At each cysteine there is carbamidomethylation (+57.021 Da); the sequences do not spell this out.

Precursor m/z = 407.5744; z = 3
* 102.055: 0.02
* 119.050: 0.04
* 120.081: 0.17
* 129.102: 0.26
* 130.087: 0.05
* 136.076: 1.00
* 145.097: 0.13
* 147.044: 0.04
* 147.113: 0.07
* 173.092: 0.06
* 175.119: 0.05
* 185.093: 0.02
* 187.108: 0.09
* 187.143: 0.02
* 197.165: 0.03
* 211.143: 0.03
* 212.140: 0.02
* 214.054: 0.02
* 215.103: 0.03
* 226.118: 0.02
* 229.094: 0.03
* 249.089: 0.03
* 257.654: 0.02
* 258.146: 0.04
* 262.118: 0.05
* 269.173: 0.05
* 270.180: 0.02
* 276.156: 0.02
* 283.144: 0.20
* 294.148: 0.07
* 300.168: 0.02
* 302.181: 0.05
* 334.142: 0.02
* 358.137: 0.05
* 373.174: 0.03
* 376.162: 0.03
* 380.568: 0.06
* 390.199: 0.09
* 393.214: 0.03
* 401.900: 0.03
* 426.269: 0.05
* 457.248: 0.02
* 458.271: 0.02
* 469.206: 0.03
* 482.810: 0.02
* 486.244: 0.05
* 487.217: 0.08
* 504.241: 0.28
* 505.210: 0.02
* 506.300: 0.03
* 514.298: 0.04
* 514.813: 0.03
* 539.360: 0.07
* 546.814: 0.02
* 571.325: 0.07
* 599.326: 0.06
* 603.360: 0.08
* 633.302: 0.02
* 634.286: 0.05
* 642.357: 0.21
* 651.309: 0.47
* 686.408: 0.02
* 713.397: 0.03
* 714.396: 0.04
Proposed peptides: {"KLTM(ox)KPLVM(ox)K": 0.90}
Formula: C54H101N13O14S2
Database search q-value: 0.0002
Measured neutral mass: 1219.701 Da
Assigned peaks: y1 (147.113), y2 (294.148), y3 (393.214), y4 (506.300), y5 (603.360), y5^2 (302.181), y9^2 (546.814), y1-H2O (129.102), y1-NH3 (130.087), y5-CH4SO (539.360), y5-CH4SO^2 (270.180), y9-CH4SO^2 (514.813), b4-CH4SO (426.269), prec-NH3^3 (401.900)

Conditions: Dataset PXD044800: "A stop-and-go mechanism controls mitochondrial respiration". Material from Saccharomyces cerevisiae was analysed. Experimental condition: material: mitochondria. Enzyme used for proteolysis: trypsin. Data acquired on Orbitrap Exploris 480.